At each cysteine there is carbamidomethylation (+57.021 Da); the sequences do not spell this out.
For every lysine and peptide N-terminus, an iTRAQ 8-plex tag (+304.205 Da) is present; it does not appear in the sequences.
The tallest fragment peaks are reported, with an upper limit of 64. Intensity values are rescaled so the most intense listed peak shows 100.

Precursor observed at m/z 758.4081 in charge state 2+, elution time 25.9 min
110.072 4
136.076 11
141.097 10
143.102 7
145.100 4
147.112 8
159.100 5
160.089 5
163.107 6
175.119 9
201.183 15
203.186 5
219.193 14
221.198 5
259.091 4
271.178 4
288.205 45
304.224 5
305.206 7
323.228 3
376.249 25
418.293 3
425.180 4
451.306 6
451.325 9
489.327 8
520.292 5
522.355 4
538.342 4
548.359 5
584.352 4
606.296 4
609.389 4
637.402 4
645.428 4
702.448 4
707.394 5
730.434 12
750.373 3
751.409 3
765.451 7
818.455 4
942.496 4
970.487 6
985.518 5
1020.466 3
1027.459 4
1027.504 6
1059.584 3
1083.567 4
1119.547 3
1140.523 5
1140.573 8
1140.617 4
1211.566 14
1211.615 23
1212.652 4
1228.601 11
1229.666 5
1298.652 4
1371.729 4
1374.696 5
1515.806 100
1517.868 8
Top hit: ALFEQYGDIR (99%)
Calculated monoisotopic mass: 1514.8036 Da
Precursor error: -1.3 ppm
Explained intensity: 47%
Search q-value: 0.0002
Order not fixed by the main ion series: F3-E4, Q5-D8
Fragment annotation: 136.076: imm Y | 175.119: y1+ | 271.178: y2-NH3+ | 288.205: y2+ | 376.249: b1+ | 489.327: b2+ | 606.296: y5-NH3+ | 765.451: b4+ | 1027.504: y8+ | 1140.573: y9+ | 1211.566: b8-NH3+ | 1228.601: b8+ | 1515.806: precursor+

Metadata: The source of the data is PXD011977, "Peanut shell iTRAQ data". The sample is from Arachis hypogaea. The sample: run type: fraction series; material: shell; extract: high-pH reversed-phase peptide fraction; itraq channels: mixed treatment conditions. Protein digestion was performed with trypsin. Measured on TripleTOF 5600.